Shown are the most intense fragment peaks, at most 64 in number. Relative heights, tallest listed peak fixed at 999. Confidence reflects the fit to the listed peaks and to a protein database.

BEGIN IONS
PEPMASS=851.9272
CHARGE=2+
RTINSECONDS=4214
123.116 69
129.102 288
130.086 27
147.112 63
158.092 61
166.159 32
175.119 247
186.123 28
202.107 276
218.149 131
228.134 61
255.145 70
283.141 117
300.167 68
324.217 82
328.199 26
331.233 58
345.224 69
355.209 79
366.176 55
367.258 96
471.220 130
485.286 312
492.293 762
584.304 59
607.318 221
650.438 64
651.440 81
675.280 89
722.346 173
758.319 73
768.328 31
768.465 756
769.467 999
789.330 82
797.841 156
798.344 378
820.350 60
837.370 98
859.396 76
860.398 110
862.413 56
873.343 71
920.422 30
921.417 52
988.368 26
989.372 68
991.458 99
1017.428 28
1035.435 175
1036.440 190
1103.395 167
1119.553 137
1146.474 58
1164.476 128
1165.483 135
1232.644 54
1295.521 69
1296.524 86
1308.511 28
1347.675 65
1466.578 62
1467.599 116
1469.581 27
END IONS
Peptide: LNQDIKEESADEIAK, probability 0.90
Molecular formula: C71H119N19O29 | Explained intensity: 15% | Cleavages seen: 9 of 14 | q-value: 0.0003 | Organism: Helicobacter pylori | Precursor neutral mass: 1701.840 Da | Residues whose order the peaks leave open: L1-N2, E8-E12
Peak assignments:
147.112	y1
218.149	y2
331.233	y3
862.413	y8
991.458	y9
1119.553	y10
1232.644	y11
1347.675	y12
228.134	b2
471.220	b4
584.304	b5
129.102	y1-H2O
130.086	y1-NH3
328.199	a3

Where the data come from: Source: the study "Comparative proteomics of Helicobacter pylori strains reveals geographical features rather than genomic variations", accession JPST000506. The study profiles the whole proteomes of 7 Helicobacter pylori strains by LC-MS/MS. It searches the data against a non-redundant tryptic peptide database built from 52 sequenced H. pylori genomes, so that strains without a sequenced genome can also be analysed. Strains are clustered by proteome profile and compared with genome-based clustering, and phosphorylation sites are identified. Digest: trypsin.